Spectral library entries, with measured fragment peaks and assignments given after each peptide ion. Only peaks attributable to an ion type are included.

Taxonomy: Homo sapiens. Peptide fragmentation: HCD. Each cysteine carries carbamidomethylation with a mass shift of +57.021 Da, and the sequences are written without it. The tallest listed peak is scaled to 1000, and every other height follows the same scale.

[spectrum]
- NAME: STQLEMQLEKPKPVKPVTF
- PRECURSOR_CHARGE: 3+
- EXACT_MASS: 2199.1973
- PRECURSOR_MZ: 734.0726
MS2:
- 161.0923 → 131 [a2]
- 171.0760 → 243 [b2-H2O]
- 189.0863 → 306 [b2]
- 197.1287 → 247 [internal PV]
- 267.1337 → 428 [y2]
- 299.1342 → 362 [b3-H2O]
- 317.1460 → 292 [b3]
- 430.2294 → 102 [b4]
- 463.2541 → 345 [y4]
- 502.2336 → 109 [internal QLEM]
- 570.8575 → 119 [y10^2]
- 671.3798 → 138 [y17^3]
- 691.9191 → 341 [y12^2]
- 728.0681 → 302 [parent-H2O^3]
- 728.3884 → 105 [parent-NH3^3]
- 755.9474 → 255 [y13^2]
- 787.4678 → 156 [y7]
- 821.4760 → 368 [y14^2]
- 885.9852 → 671 [y15^2]
- 886.4930 → 813 [y15^2 isotope]
- 942.5331 → 611 [y16^2]
- 943.0402 → 1000 [y16^2 isotope]
- 998.0502 → 148 [y17-NH3^2]
- 998.5489 → 281 [y17-NH3^2 isotope]
- 1006.5707 → 322 [y17^2]
Match probability: 0.99

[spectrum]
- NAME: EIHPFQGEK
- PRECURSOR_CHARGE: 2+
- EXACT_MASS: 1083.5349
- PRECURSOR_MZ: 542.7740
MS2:
- 110.0718 → 401 [immonium H]
- 129.1026 → 149 [y1-H2O]
- 130.0865 → 76 [y1-NH3]
- 147.1131 → 113 [y1]
- 215.1394 → 182 [a2]
- 235.1194 → 40 [internal HP]
- 251.1506 → 43 [internal IH]
- 333.1779 → 61 [y3]
- 353.1812 → 32 [y6^2]
- 362.1826 → 317 [b3-H2O]
- 373.1876 → 53 [internal PFQ]
- 380.1931 → 294 [b3]
- 412.7061 → 100 [y7-H2O^2]
- 421.7118 → 350 [y7^2]
- 444.2081 → 44 [y4-NH3]
- 461.2365 → 50 [y4]
- 533.7711 → 327 [parent-H2O^2]
- 559.2518 → 65 [internal PFQGE]
- 608.3047 → 109 [y5]
- 687.3478 → 35 [y6-H2O]
- 705.3570 → 1000 [y6]
- 824.4052 → 59 [y7-H2O]
- 842.4115 → 115 [y7]
- 920.4250 → 33 [b8-H2O]
Match probability: 0.99

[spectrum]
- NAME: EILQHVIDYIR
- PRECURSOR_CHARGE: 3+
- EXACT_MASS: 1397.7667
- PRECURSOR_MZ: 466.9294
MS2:
- 102.0554 → 228 [a1]
- 110.0715 → 630 [immonium H]
- 136.0757 → 279 [immonium Y]
- 175.1188 → 539 [y1]
- 209.1399 → 186 [internal HV-CO]
- 215.1391 → 831 [a2]
- 225.1234 → 234 [b2-H2O]
- 237.1346 → 194 [internal HV]
- 242.1499 → 183 [internal LQ]
- 288.2032 → 218 [y2]
- 379.2090 → 247 [internal LQH]
- 451.2659 → 684 [y3]
- 458.2556 → 823 [y7^2]
- 513.2809 → 613 [y8-H2O^2]
- 513.7764 → 674 [y8-NH3^2]
- 566.2936 → 858 [y4]
- 578.8249 → 236 [y9^2]
- 679.3766 → 1000 [y5]
- 778.4411 → 654 [y6]
- 915.5046 → 478 [y7]
Match probability: 0.99

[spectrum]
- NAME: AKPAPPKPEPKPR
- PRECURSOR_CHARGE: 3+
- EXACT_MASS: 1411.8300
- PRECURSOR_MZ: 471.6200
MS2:
- 141.1038 → 114 [internal PA-CO]
- 169.0990 → 125 [internal PA]
- 175.1209 → 43 [y1]
- 183.1148 → 22 [b2-NH3]
- 200.1416 → 78 [b2]
- 226.1574 → 88 [internal KP]
- 249.1658 → 23 [y4^2]
- 266.1528 → 17 [internal PAP]
- 272.1744 → 17 [y2]
- 323.2109 → 111 [internal PPK]
- 362.2144 → 38 [y6^2]
- 405.2437 → 31 [y11^3]
- 426.2628 → 41 [y7^2]
- 474.7897 → 84 [y8^2]
- 497.3245 → 130 [y4]
- 523.3165 → 1000 [y9^2]
- 549.3089 → 39 [internal PPKPE]
- 558.8354 → 73 [y10^2]
- 607.3624 → 112 [y11^2]
- 723.4221 → 260 [y6]
- 851.5178 → 31 [y7]
- 948.5720 → 136 [y8]
- 1045.6263 → 49 [y9]
Match probability: 0.99